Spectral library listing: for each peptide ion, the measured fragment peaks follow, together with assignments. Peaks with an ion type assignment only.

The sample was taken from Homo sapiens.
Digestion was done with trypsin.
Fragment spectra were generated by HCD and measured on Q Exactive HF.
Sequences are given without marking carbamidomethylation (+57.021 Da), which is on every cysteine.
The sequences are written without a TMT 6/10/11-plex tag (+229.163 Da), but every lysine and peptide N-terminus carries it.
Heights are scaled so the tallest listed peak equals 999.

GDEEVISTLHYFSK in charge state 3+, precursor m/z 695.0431
```text
110.07/999 [imm. H]
759.37/674 [b5]
660.30/662 [b4]
230.17/615 [tag ion]
610.38/496 [y3]
773.44/429 [y4]
463.31/317 [y2]
376.28/295 [y1]
872.46/234 [b6]
1042.53/208 [b8-H2O]
941.48/182 [b7-H2O]
731.38/151 [a5]
273.13/131 [internal HY-CO]
301.13/118 [internal HY]
136.08/117 [imm. Y]
910.50/117 [y5]
531.26/113 [b3]
402.22/111 [b2]
120.08/107 [imm. F]
959.49/102 [b7]
632.31/95 [a4]
1060.54/83 [b8]
1155.61/62 [b9-H2O]
251.15/51 [internal LH]
1173.62/40 [b9]
1032.54/31 [a8]
844.46/29 [a6]
503.27/29 [a3]
```
Match probability: 99%

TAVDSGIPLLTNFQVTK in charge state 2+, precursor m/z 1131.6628
```text
230.17/999 [tag ion]
760.40/353 [b6]
376.28/326 [y1]
616.35/314 [b4]
477.32/305 [y2]
402.25/213 [b2]
873.49/194 [b7]
331.22/157 [b1]
703.38/133 [b5]
845.49/109 [a7]
501.32/93 [b3]
120.08/88 [imm. F]
1389.83/67 [y10]
576.39/63 [y3]
742.39/57 [b6-H2O]
473.33/57 [a3]
374.26/55 [a2]
1066.61/49 [y7]
303.22/46 [a1]
704.45/39 [y4]
851.52/29 [y5]
```
Match probability: 99%

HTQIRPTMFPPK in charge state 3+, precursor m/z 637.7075
```text
230.17/999 [tag ion]
473.33/462 [y2]
376.28/443 [y1]
570.38/321 [y3]
110.07/316 [imm. H]
596.34/156 [b3]
120.08/144 [imm. F]
367.23/127 [b1]
424.75/109 [y5^2]
339.23/83 [a1]
848.49/83 [y5]
709.42/73 [b4]
1046.59/71 [y7]
717.45/58 [y4]
671.37/56 [b9^2]
112.09/55 [imm. R-NH3]
285.69/51 [y3^2]
468.28/49 [b2]
433.26/42 [b5^2]
298.67/42 [b3^2]
```
Match probability: 99%

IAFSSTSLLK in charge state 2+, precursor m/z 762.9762
```text
230.17/999 [tag ion]
343.25/309 [b1]
376.28/306 [y1]
414.29/284 [b2]
315.26/266 [a1]
489.36/166 [y2]
561.36/137 [b3]
923.50/121 [b7]
1182.69/105 [y9]
648.39/101 [b4]
905.49/95 [b7-H2O]
689.48/93 [y4]
964.59/81 [y7]
602.44/77 [y3]
836.47/66 [b6]
1111.66/62 [y8]
735.42/62 [b5]
533.37/60 [a3]
877.56/60 [y6]
1018.58/57 [b8-H2O]
120.08/55 [imm. F]
1036.59/49 [b8]
386.30/48 [a2]
790.52/46 [y5]
1149.67/41 [b9]
818.46/37 [b6-H2O]
895.51/33 [a7]
1008.59/30 [a8]
717.41/28 [b5-H2O]
808.48/27 [a6]
707.43/27 [a5]
620.40/25 [a4]
201.12/14 [internal SL]
1164.69/13 [y9-H2O]
```
Match probability: 99%